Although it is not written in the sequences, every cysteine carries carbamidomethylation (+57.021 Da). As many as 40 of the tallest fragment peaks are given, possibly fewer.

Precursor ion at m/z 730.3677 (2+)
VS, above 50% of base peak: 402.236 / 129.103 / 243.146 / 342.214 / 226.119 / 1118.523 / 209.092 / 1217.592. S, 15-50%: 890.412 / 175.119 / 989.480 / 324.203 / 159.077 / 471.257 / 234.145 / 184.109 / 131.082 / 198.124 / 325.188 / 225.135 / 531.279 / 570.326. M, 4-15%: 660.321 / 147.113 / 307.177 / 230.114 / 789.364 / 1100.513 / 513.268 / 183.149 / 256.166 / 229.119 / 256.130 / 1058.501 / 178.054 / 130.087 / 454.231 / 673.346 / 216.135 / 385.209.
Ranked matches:
1) NKVEVTEEEPASK: 99%
PTMs: none
Molecular formula: C61H102N16O25
Calculated monoisotopic mass: 1458.7202 Da
Error: +0.4 ppm
Matched intensity: 84%
Backbone bonds with an ion: 11 of 12
Precursor neutral mass: 1458.721 Da
Order not fixed by the main ion series: P10-A11
What each peak is:
mz,ion
129.103,y1-H2O
130.087,y1-NH3
131.082,int. AS-CO
147.113,y1
159.077,int. AS
216.135,y2-H2O
225.135,b2-H2O
226.119,b2-NH3
229.119,int. VE
234.145,y2
243.146,b2
256.130,int. PAS
324.203,b3-H2O
325.188,b3-NH3
342.214,b3
385.209,y4-NH3
402.236,y4
454.231,b4-NH3
471.257,b4
513.268,y5-H2O
531.279,y5
570.326,b5
660.321,y6
673.346,y12++
789.364,y7
890.412,y8
989.480,y9
1058.501,b9
1100.513,y10-H2O
1118.523,y10
1217.592,y11

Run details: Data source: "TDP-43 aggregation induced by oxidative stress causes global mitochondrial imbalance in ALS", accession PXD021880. Sample origin: Mus musculus. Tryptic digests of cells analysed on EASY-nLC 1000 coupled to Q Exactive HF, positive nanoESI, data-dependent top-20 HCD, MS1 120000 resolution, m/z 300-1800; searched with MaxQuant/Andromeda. The enzyme used for digestion was trypsin. Spectrometer: Q Exactive HF. Fragment m/z values are singly charged equivalents where a charge could be assigned, and as recorded otherwise.